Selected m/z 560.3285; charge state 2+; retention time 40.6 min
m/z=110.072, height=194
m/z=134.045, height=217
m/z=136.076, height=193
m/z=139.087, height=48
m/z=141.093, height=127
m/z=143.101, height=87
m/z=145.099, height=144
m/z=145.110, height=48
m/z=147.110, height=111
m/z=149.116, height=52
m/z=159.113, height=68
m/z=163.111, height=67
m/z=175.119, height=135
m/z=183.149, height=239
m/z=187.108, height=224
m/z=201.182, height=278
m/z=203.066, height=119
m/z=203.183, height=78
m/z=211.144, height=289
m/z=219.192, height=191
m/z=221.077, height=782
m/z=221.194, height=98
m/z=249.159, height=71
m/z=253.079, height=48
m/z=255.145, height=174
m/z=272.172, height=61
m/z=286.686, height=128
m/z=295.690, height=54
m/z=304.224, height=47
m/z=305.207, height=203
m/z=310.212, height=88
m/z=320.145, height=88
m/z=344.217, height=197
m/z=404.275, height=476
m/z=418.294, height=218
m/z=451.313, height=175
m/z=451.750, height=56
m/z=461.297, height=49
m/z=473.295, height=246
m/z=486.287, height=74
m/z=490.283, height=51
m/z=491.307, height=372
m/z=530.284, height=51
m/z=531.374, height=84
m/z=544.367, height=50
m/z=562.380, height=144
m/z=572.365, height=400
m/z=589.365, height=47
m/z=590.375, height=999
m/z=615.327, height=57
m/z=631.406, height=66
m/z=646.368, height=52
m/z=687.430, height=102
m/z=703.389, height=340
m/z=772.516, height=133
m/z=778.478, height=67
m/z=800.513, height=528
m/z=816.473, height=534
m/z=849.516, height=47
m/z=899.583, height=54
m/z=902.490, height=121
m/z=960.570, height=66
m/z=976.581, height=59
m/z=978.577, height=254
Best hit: [iTRAQ8plex]-VSVPIVSD
Confidence: near certain, 99%
Mods: an iTRAQ 8-plex tag on the N-terminus
Elemental formula: C43[13C]7H86N11[15N]O16
Calculated monoisotopic mass: 1118.6490 Da
Mass error: -5.8 ppm
Cleavages seen: 7 of 7
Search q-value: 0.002
Neutral mass: 1118.642 Da
Stretches of unproven order: none
Identified fragments: 590.38 -> b3, 221.08 -> y2, 800.51 -> b5, 404.28 -> b1, 572.37 -> b3-H2O, 491.31 -> b2, 211.14 -> int. PI, 473.30 -> b2-H2O, 183.15 -> int. PI-CO, 187.11 -> int. SV, 134.05 -> y1, 562.38 -> a3, 772.52 -> a5, 203.07 -> y2-H2O, 687.43 -> b4, 320.15 -> y3, 310.21 -> int. VPI, 159.11 -> int. SV-CO, 899.58 -> b6, 530.28 -> y5

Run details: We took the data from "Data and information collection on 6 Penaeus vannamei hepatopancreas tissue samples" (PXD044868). Taxonomy: Penaeus vannamei. Proteins were subjected to digestion with trypsin. The instrument used was Q Exactive HF.